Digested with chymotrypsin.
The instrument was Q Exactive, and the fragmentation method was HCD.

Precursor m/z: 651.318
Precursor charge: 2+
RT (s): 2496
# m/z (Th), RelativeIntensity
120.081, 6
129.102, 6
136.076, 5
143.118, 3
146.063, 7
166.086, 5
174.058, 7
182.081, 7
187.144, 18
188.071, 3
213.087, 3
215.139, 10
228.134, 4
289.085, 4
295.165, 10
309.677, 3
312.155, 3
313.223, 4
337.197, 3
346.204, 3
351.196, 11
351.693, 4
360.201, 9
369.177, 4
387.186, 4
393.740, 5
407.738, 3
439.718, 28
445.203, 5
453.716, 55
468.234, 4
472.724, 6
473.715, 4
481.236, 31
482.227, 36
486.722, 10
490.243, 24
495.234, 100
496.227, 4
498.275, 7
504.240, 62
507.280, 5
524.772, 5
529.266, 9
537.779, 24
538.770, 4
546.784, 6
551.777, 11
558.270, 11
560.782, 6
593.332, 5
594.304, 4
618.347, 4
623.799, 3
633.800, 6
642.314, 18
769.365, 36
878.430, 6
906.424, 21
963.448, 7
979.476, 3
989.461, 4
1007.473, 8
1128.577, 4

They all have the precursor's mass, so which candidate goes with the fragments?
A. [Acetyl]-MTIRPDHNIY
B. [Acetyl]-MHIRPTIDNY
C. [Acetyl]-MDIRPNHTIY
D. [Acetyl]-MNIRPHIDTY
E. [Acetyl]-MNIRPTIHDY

Option C: [Acetyl]-MDIRPNHTIY. Matched b and y ion counts: 7 for A, 6 for B, 13 for C, 4 for D and 4 for E.

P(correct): 99%
Labelled peaks: b8-H2O^2 at 495.234, b8^2 at 504.240, b7^2 at 453.716, b6 at 769.365, b7 at 906.424, parent-H2O^2 at 642.314, internal-TI-CO at 187.144, b4 at 558.270, b9-H2O^2 at 551.777, internal-TI at 215.139, y2 at 295.165, b8 at 1007.473, b1 at 174.058, y8-H2O^2 at 498.275, a1 at 146.063, y1 at 182.081, a7 at 878.430, b9^2 at 560.782, y8^2 at 507.280, b7-NH3^2 at 445.203, imm Y at 136.076, b8-H2O at 989.461, b2 at 289.085, y9 at 1128.577, a8 at 979.476